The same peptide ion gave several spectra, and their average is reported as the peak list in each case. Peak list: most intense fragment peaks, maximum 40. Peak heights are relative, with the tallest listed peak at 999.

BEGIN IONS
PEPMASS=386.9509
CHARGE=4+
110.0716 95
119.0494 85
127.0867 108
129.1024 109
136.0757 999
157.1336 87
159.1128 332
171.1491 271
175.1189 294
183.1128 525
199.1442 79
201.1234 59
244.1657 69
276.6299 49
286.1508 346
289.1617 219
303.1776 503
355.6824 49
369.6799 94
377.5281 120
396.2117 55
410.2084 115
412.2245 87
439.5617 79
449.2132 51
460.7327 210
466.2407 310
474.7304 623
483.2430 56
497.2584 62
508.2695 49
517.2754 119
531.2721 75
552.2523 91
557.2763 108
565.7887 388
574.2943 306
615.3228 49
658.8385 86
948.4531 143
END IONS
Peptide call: EVSVHREEIYQR
Est. probability: 0.99
PTMs: none; Chemical formula: C66H105N21O22; Cleavages seen: 7 of 11
Fragment assignments: 110.0716 Imm-H, 136.0757 Imm-Y, 175.1189 y1, 201.1234 a2, 286.1508 y2-NH3, 303.1776 y2, 377.5281 y8(3+), 410.2084 b7-H2O(2+), 439.5617 y10(3+), 449.2132 y3-NH3, 466.2407 y3, 474.7304 b8-H2O(2+), 497.2584 y7(2+), 531.2721 b9-H2O(2+), 552.2523 int HREE, 557.2763 y8-NH3(2+), 565.7887 y8(2+), 615.3228 y9(2+), 658.8385 y10(2+), 948.4531 b8-H2O

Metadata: organism=Escherichia coli. Precursor fragmentation: HCD.